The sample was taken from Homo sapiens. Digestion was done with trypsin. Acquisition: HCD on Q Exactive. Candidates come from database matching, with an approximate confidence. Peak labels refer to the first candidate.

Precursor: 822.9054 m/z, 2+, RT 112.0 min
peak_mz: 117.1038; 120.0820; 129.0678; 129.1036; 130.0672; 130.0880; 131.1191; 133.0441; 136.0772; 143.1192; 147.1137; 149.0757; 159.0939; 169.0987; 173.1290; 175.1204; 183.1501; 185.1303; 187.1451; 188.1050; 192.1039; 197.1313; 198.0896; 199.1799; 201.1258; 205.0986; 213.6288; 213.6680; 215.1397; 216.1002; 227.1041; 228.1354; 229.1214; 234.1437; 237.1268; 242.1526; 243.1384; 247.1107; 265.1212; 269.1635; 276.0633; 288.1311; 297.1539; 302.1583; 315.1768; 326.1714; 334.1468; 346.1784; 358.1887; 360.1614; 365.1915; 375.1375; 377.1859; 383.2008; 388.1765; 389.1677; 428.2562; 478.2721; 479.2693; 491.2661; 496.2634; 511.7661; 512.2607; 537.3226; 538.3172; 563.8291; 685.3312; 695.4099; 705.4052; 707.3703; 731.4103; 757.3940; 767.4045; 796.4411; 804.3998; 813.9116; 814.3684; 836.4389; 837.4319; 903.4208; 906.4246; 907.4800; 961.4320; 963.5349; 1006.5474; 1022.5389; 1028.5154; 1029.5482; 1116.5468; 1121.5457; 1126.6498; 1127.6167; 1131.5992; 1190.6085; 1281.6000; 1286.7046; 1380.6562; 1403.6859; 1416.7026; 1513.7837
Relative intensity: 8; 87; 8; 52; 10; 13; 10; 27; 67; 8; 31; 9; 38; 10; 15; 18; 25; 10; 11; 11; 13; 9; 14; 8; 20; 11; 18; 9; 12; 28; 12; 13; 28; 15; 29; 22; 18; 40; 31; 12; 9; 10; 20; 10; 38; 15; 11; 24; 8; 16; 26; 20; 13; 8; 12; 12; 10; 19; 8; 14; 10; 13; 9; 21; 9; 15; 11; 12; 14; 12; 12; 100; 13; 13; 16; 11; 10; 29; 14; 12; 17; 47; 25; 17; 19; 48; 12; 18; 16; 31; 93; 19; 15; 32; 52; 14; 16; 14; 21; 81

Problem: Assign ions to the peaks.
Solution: y1-H2O 129.1036 | y1-NH3 130.0880 | immonium C(cam) 133.0441 | immonium Y 136.0772 | y1 147.1137 | y2 234.1437 | a2 237.1268 | b2-H2O 247.1107 | b2 265.1212 | b3-H2O 346.1784 | y3 365.1915 | internal-VC[Carbamidomethyl]D 375.1375 | y4 478.2721 | y6 705.4052 | parent-NH3(2+) 814.3684 | y7 836.4389 | y8 907.4800 | y9 1006.5474 | y11 1281.6000 | y12 1380.6562

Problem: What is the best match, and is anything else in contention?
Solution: YTVC[Carbamidomethyl]DVAMNIIMSK
Certainty: 99%